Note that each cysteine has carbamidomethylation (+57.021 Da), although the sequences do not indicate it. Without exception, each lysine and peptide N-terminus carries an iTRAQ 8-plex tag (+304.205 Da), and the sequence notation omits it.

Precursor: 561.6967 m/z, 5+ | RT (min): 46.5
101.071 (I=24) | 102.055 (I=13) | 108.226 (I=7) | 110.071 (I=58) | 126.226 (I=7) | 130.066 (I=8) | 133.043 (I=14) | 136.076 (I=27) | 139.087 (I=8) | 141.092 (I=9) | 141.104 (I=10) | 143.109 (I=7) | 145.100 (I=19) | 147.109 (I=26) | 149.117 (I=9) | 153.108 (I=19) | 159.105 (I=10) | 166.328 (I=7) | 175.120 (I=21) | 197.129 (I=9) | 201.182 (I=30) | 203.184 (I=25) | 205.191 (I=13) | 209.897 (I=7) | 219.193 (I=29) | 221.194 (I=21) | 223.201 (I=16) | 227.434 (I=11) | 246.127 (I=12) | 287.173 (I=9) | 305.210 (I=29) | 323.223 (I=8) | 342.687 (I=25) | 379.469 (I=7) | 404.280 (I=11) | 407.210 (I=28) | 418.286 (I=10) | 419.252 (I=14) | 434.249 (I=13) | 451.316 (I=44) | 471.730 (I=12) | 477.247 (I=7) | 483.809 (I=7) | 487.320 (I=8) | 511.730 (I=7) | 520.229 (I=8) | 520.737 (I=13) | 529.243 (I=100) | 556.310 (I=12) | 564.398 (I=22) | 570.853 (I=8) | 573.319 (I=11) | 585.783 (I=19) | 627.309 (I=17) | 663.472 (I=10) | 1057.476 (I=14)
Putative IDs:
  NHQEEDLTQFLCANHVLK - 99%
Calculated monoisotopic mass: 2803.4537 Da | Backbone bonds with an ion: 11 of 17 | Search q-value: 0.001 | Species: Capra hircus
Fragment assignments:
- 451.316: y1
- 564.398: y2
- 663.472: y3
- 573.319: y7^2
- 419.252: b1
- 556.310: b2
- 342.687: b3^2
- 407.210: b4^2
- 471.730: b5^2
- 1057.476: b6
- 529.243: b6^2
- 585.783: b7^2
- 101.071: Q immonium
- 102.055: E immonium
- 110.071: H immonium
- 133.043: C(cam) immonium
- 305.210: tag ion

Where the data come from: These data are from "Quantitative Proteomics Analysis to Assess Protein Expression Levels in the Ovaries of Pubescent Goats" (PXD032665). The biological source of the sample is Capra hircus. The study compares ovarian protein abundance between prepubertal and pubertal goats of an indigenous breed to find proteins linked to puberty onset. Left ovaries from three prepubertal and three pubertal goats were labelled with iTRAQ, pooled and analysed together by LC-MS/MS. The sample: strain: Anhui white goat; material: ovary; itraq mix: prepubertal and pubertal ovaries. The protein sample was treated with trypsin for digestion. Run on Q Exactive HF.